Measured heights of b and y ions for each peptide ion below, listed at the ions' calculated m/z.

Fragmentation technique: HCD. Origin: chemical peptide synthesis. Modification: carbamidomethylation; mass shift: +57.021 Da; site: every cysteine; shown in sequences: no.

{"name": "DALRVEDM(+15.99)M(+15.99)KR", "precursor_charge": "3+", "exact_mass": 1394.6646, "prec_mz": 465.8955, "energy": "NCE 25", "peakList": [[175.119, 37, "y1"], [187.071, 30, "b2"], [299.146, 63, "y4(2+)"], [303.214, 11, "y2"], [342.687, 7, "b6(2+)"], [356.659, 30, "y5(2+)"], [450.249, 19, "y3"], [456.257, 15, "b4"], [548.766, 30, "y8(2+)"], [555.325, 7, "b5"], [597.285, 19, "y4"], [605.308, 100, "y9(2+)"], [640.826, 19, "y10(2+)"], [684.367, 30, "b6"], [799.394, 56, "b7"]]}

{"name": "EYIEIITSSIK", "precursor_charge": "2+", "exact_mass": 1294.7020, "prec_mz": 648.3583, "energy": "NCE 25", "peakList": [[147.113, 5, "y1"], [260.197, 2, "y2"], [293.113, 56, "b2"], [324.700, 2, "y6(2+)"], [347.229, 6, "y3"], [406.197, 13, "b3"], [434.261, 15, "y4"], [445.763, 1, "y8(2+)"], [502.305, 14, "y9(2+)"], [535.240, 13, "b4"], [535.309, 49, "y5"], [583.837, 2, "y10(2+)"], [648.324, 14, "b5"], [648.393, 100, "y6"], [761.408, 2, "b6"], [761.477, 58, "y7"], [890.519, 76, "y8"], [1003.603, 38, "y9"]]}

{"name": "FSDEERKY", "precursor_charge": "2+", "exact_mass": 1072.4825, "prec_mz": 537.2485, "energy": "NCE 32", "peakList": [[182.081, 8, "y1"], [235.108, 21, "b2"], [310.176, 4, "y2"], [350.135, 6, "b3"], [362.685, 7, "y5(2+)"], [420.198, 19, "y6(2+)"], [446.712, 5, "b7(2+)"], [463.714, 60, "y7(2+)"], [466.277, 12, "y3"], [595.320, 26, "y4"], [724.362, 41, "y5"], [764.321, 3, "b6"], [839.389, 85, "y6"], [892.416, 5, "b7"], [926.421, 100, "y7"]]}

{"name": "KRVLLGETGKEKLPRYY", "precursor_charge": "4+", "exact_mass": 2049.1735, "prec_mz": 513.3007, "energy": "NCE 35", "peakList": [[182.081, 71, "y1"], [249.182, 6, "b4(2+)"], [285.203, 4, "b2"], [299.653, 11, "y4(2+)"], [305.724, 9, "b5(2+)"], [334.234, 1, "b6(2+)"], [345.145, 4, "y2"], [356.195, 4, "y5(2+)"], [384.272, 4, "b3"], [398.756, 6, "b7(2+)"], [418.900, 4, "y10(3+)"], [420.242, 4, "y6(2+)"], [447.273, 4, "b12(3+)"], [480.921, 4, "y12(3+)"], [484.764, 1, "y7(2+)"], [484.968, 16, "b13(3+)"], [497.356, 21, "b4"], [501.246, 5, "y3"], [518.616, 1, "y13(3+)"], [541.838, 4, "b10(2+)"], [548.811, 6, "y8(2+)"], [569.353, 1, "b15(3+)"], [577.322, 15, "y9(2+)"], [598.298, 100, "y4"], [606.359, 6, "b11(2+)"], [610.440, 8, "b5"], [623.707, 35, "b16(3+)"], [627.846, 33, "y10(2+)"], [641.367, 4, "y16(3+)"], [670.406, 4, "b12(2+)"], [692.367, 10, "y11(2+)"], [711.382, 19, "y5"], [720.878, 54, "y12(2+)"], [777.420, 9, "y13(2+)"], [796.504, 6, "b7"], [839.477, 11, "y6"], [968.520, 6, "y7"]]}

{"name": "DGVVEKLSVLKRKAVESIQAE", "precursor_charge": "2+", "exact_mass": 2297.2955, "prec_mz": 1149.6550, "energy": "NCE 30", "peakList": [[272.124, 22, "b3"], [347.156, 11, "y3"], [371.193, 7, "b4"], [500.235, 13, "b5"], [628.330, 6, "b6"], [676.315, 7, "y6"], [741.414, 24, "b7"], [762.467, 6, "b14(2+)"], [775.383, 5, "y7"], [812.001, 6, "b15(2+)"], [828.446, 8, "b8"], [876.523, 37, "b16(2+)"], [900.041, 19, "y16(2+)"], [920.039, 28, "b17(2+)"], [927.515, 8, "b9"], [964.562, 11, "y17(2+)"], [974.515, 5, "y9"], [976.581, 63, "b18(2+)"], [1014.097, 12, "y18(2+)"], [1040.599, 100, "b10"], [1076.128, 81, "b20(2+)"], [1092.141, 84, "y20(2+)"], [1130.616, 12, "y10"], [1168.694, 5, "b11"], [1371.795, 11, "y12"], [1557.896, 6, "y14"]]}

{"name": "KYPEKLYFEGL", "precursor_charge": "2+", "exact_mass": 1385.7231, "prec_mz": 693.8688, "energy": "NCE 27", "peakList": [[132.102, 8, "y1"], [189.123, 14, "y2"], [292.166, 67, "b2"], [318.166, 8, "y3"], [465.234, 8, "y4"], [518.261, 6, "b4"], [548.290, 33, "y9(2+)"], [599.811, 10, "b9(2+)"], [628.322, 8, "b10(2+)"], [629.821, 10, "y10(2+)"], [646.356, 4, "b5"], [759.440, 4, "b6"], [869.477, 6, "y7"], [922.503, 6, "b7"], [998.519, 4, "y8"], [1069.572, 6, "b8"], [1095.572, 100, "y9"], [1198.614, 4, "b9"], [1258.635, 16, "y10"]]}

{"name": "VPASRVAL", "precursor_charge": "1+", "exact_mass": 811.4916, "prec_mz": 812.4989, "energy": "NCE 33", "peakList": [[197.128, 20, "b2"], [268.166, 16, "b3"], [355.198, 11, "b4"], [511.299, 100, "b5"], [545.341, 19, "y5"], [610.367, 20, "b6"], [681.404, 30, "b7"], [713.430, 18, "y7"]]}

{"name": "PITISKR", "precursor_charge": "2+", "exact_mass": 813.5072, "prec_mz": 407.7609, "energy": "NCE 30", "peakList": [[175.119, 12, "y1"], [211.144, 18, "b2"], [302.692, 2, "y5(2+)"], [312.192, 7, "b3"], [390.246, 9, "y3"], [503.330, 13, "y4"], [604.378, 100, "y5"], [717.462, 29, "y6"]]}

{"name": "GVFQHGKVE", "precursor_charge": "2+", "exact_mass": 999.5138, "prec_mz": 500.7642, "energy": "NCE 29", "peakList": [[148.060, 35, "y1"], [157.097, 31, "b2"], [247.129, 42, "y2"], [285.156, 8, "y5(2+)"], [304.166, 13, "b3"], [349.185, 23, "y6(2+)"], [375.224, 11, "y3"], [377.703, 11, "b7(2+)"], [422.719, 100, "y7(2+)"], [427.238, 53, "b8(2+)"], [432.245, 36, "y4"], [472.253, 12, "y8(2+)"], [569.304, 82, "y5"], [626.305, 12, "b6"], [697.363, 25, "y6"], [754.399, 40, "b7"], [844.431, 49, "y7"], [853.468, 10, "b8"]]}

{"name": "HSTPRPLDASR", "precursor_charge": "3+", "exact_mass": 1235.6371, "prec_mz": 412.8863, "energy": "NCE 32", "peakList": [[175.119, 15, "y1"], [225.098, 19, "b2"], [262.151, 2, "y2"], [290.154, 4, "b5(2+)"], [326.146, 1, "b3"], [329.680, 3, "y6(2+)"], [333.188, 62, "y3"], [395.222, 5, "b7(2+)"], [448.215, 20, "y4"], [452.735, 8, "b8(2+)"], [456.257, 17, "y8(2+)"], [488.254, 2, "b9(2+)"], [506.780, 21, "y9(2+)"], [550.296, 100, "y10(2+)"], [561.299, 4, "y5"], [658.352, 19, "y6"]]}

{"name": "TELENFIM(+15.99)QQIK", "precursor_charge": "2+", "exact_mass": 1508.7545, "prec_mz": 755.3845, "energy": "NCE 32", "peakList": [[147.113, 14, "y1"], [231.098, 100, "b2"], [260.197, 7, "y2"], [344.182, 20, "b3"], [388.255, 6, "y3"], [473.224, 8, "b4"], [516.314, 12, "y4"], [519.276, 1, "y8(2+)"], [587.267, 3, "b5"], [663.349, 36, "y5"], [734.336, 5, "b6"], [776.433, 33, "y6"], [923.502, 18, "y7"], [1037.545, 29, "y8"], [1166.587, 20, "y9"], [1279.672, 11, "y10"]]}